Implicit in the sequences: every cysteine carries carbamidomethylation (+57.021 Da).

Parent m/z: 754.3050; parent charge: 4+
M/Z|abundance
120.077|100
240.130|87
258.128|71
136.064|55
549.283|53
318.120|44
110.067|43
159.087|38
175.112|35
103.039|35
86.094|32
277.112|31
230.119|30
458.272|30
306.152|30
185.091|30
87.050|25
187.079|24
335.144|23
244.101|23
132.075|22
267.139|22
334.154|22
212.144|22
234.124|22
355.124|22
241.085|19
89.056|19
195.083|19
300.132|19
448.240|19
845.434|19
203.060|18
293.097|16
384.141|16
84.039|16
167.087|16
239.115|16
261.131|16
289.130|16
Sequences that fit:
- MVAWFYEGCGHCEYCNTGNETLCR | about even
Assignments: 335.144 -> y2, 448.240 -> y3, 549.283 -> y4, 318.120 -> y2-NH3, 86.094 -> L/I immonium

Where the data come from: The digesting enzyme was trypsin.